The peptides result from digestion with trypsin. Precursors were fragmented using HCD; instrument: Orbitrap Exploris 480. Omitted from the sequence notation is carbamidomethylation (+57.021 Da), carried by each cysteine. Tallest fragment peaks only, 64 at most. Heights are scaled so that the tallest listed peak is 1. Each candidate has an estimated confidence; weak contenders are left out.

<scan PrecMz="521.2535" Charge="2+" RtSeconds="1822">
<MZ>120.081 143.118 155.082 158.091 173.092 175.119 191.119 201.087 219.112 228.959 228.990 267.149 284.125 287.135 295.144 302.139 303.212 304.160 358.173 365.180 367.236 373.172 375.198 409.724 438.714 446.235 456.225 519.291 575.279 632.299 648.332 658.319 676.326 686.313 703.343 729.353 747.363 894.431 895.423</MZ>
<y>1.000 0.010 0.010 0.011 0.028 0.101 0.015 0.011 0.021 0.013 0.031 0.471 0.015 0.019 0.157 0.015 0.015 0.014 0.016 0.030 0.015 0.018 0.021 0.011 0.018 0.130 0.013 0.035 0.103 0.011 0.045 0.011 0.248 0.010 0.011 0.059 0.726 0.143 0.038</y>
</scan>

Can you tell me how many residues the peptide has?
Length: 9 residues.

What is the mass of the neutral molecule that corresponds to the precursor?
1040.492 Da, where the mass equals 2 times (m/z − 1.00728).

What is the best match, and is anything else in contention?
FFATEAAER - very strong

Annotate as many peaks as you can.
175.119  y1
304.160  y2
375.198  y3
446.235  y4
575.279  y5
676.326  y6
747.363  y7
894.431  y8
295.144  b2
158.091  y1-NH3
287.135  y2-NH3
358.173  y3-NH3
658.319  y6-H2O
729.353  y7-H2O
365.180  y7-H2O++
438.714  y8-H2O++
267.149  a2
155.082  internal AT-H2O
173.092  internal AT
191.119  internal FA-CO
201.087  internal EA
219.112  internal FA
373.172  internal ATEA
120.081  Imm-F